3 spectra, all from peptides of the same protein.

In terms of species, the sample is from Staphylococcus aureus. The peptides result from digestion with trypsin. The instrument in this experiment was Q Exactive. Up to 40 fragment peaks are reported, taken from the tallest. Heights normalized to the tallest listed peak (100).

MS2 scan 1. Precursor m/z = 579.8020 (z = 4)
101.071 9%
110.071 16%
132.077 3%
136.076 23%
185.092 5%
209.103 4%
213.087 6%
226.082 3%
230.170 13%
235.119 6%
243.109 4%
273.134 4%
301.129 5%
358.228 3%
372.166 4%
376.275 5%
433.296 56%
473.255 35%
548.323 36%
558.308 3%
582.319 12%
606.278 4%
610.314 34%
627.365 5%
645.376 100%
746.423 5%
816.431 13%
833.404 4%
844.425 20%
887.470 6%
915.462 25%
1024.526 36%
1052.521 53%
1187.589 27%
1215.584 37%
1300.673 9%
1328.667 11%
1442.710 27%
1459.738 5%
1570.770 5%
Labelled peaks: 376.275 (y1 +K[TMT6plex]) | 433.296 (y2 +G) | 548.323 (y3 +D) | 645.376 (y4 +P) | 746.423 (y5 +T) | 358.228 (b1 +[TMT6plex]-Q) | 473.255 (b2 +D) | 610.314 (b3 +H) | 844.425 (b5 +PH) | 915.462 (b6 +A) | 1052.521 (b7 +H) | 1215.584 (b8 +Y) | 1328.667 (b9 +I) | 1442.710 (b10 +N) | 1570.770 (b11 +Q) | 627.365 (y4-H2O) | 582.319 (a3) | 816.431 (a5) | 887.470 (a6) | 1024.526 (a7) | 1187.589 (a8) | 1300.673 (a9) | 185.092 (internal PD-CO) | 209.103 (internal HA) | 213.087 (internal PD) | 235.119 (internal HP) | 243.109 (internal NQ) | 273.134 (internal HY-CO) | 301.129 (internal HY) | 372.166 (internal AHY) | 606.278 (internal PHAHY) | 101.071 (immonium Q) | 110.071 (immonium H) | 136.076 (immonium Y) | 230.170 (cleaved tag)
Candidate: [TMT6plex]-QDHPHAHYINQTPDGK[TMT6plex]
Certainty: 0.99

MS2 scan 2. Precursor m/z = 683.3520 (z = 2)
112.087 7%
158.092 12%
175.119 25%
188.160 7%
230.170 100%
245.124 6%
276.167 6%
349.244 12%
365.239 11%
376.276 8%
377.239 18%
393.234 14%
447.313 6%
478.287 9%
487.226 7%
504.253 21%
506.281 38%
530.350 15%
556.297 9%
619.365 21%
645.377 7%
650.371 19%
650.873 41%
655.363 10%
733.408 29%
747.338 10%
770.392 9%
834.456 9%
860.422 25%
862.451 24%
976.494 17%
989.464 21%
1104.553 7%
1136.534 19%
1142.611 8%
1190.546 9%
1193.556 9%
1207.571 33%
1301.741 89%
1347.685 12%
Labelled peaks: 175.119 (y1 +R) | 504.253 (y4 +NQS) | 747.338 (y6 +NE) | 860.422 (y7 +L) | 989.464 (y8 +E) | 377.239 (b1 +[TMT6plex]-F) | 506.281 (b2 +E) | 619.365 (b3 +L) | 733.408 (b4 +N) | 862.451 (b5 +E) | 976.494 (b6 +N) | 1104.553 (b7 +Q) | 158.092 (y1-NH3) | 245.124 (y2-NH3) | 487.226 (y4-NH3) | 349.244 (a1) | 478.287 (a2) | 834.456 (a5) | 112.087 (immonium R-NH3) | 230.170 (cleaved tag)
Candidate: [TMT6plex]-FELNENQSR
Certainty: 0.99

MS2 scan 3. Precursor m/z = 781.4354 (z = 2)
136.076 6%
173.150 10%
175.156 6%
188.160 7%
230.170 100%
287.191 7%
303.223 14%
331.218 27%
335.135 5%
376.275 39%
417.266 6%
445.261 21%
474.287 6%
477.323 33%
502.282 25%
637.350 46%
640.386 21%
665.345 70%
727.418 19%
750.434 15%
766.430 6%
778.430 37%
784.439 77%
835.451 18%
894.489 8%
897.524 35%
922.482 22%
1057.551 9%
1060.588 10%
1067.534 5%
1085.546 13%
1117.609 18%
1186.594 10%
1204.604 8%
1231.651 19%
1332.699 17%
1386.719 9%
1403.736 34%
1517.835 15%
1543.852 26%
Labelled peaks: 376.275 (y1 +K[TMT6plex]) | 477.323 (y2 +T) | 640.386 (y3 +Y) | 727.418 (y4 +S) | 784.439 (y5 +G) | 897.524 (y6 +I) | 1060.588 (y7 +Y) | 1117.609 (y8 +G) | 1231.651 (y9 +N) | 331.218 (b1 +[TMT6plex]-T) | 445.261 (b2 +N) | 502.282 (b3 +G) | 665.345 (b4 +Y) | 778.430 (b5 +I) | 835.451 (b6 +G) | 922.482 (b7 +S) | 1085.546 (b8 +Y) | 1186.594 (b9 +T) | 766.430 (y5-H2O) | 1067.534 (b8-H2O) | 303.223 (a1) | 417.266 (a2) | 474.287 (a3) | 637.350 (a4) | 750.434 (a5) | 894.489 (a7) | 1057.551 (a8) | 335.135 (internal NGY) | 136.076 (immonium Y) | 230.170 (cleaved tag)
Candidate: [TMT6plex]-TNGYIGSYTK[TMT6plex]
Certainty: 0.99

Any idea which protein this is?
Uncharacterized protein SAV1921 (SAV1921, Q99SW6).

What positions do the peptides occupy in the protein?
TNGYIGSYTK (2-11), FELNENQSR (20-28), QDHPHAHYINQTPDGK (141-156).

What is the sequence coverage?
Covered residues: 35/342 (10%).